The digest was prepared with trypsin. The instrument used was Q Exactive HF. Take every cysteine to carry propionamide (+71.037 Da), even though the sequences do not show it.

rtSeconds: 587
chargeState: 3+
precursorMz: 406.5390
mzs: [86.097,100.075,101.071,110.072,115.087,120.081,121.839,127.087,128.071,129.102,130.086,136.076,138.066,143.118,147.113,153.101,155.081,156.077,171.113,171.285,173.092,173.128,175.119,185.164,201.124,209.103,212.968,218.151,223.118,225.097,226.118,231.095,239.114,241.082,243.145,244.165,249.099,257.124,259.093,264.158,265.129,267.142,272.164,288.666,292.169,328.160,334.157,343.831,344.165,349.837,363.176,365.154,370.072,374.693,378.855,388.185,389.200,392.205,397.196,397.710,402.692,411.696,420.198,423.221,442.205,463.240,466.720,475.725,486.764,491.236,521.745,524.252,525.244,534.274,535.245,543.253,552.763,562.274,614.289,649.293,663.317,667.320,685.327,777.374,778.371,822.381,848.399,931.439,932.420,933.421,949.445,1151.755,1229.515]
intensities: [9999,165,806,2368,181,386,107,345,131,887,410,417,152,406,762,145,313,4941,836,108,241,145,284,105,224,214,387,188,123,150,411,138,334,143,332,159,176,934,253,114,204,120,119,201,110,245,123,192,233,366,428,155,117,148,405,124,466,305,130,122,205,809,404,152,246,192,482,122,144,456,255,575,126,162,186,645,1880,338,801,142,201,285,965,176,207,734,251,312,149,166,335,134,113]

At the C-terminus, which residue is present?
Histidine, H.

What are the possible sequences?
IGPQHAATNATH
Est. probability: 99%

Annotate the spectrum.
imm L/I at 86.097; imm Q at 101.071; imm H at 110.072; int. GP-CO at 127.087; y1-H2O at 138.066; a2 at 143.118; b2-H2O at 153.101; int. GP at 155.081; y1 at 156.077; b2 at 171.113; int. AT at 173.092; int. HA at 209.103; int. PQ at 226.118; y2-H2O at 239.114; y2 at 257.124; b5^2 at 267.142; y3 at 328.160; y10^3 at 349.837; int. PQH at 363.176; int. TNAT at 388.185; y8-H2O^2 at 402.692; y8^2 at 411.696; int. GPQH at 420.198; y4 at 442.205; y9-H2O^2 at 466.720; y9^2 at 475.725; y10^2 at 524.252; y5-H2O at 525.244; y5 at 543.253; y11^2 at 552.763; y6 at 614.289; y7-H2O at 667.320; y7 at 685.327; y8 at 822.381; y9-NH3 at 933.421